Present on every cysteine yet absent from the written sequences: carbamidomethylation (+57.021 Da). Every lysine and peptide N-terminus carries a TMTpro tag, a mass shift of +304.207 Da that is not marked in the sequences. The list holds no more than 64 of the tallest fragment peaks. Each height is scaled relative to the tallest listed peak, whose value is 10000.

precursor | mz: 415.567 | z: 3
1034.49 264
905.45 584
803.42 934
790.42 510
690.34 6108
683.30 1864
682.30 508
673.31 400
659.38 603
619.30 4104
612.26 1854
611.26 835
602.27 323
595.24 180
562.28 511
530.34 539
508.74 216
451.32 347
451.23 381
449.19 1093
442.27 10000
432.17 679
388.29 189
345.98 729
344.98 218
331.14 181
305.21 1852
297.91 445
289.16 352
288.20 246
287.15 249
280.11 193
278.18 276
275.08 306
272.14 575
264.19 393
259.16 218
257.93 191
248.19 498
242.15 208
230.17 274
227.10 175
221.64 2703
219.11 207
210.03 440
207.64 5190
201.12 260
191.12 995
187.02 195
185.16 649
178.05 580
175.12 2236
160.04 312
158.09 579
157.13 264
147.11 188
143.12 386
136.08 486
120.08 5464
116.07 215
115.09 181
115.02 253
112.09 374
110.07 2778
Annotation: 110.07 imm(H); 112.09 imm(R-17); 158.09 y1-17; 175.12 y1; 221.64 b1^2; 242.15 int(IAG); 272.14 y2-17; 275.08 int(CN); 278.18 b2^2; 289.16 y2; 305.21 tag ion; 331.14 int(GLC); 432.17 y3-17; 442.27 b1; 449.19 y3; 562.28 y4; 602.27 y5-17; 619.30 y5; 673.31 y6-17; 690.34 y6; 803.42 y7
Candidates, best first:
1. HIAGLCNR (very strong, 99%)
Chemical formula: C46[13C]7H90N16[15N]2O14S
Theoretical neutral mass: 1243.6780 Da
Share of listed intensity explained: 56%
Cleavages seen: 7 of 7
Source protein: Sodium/potassium-transporting ATPase subunit alpha-3 (Atp1a3, Q6PIC6)
Species: Mus musculus

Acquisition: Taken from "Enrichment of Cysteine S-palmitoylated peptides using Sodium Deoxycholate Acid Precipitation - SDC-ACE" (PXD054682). The study covers Acyrthosiphon pisum and Mus musculus. Sample conditions: material: tissue membrane protein fraction (pooled TMT mix of six tissues); tmt channels: kidney, heart, brain, liver, brown adipose tissue, white adipose tissue (2 replicates each), tissue mixture; extract: SDC-ACE enriched de-palmitoylated peptides; method: TMTpro labelling, high pH RP fractionation, Orbitrap Exploris 480, HCD; fraction: high pH fraction 05. Cleaved with trypsin. Fragmented by HCD.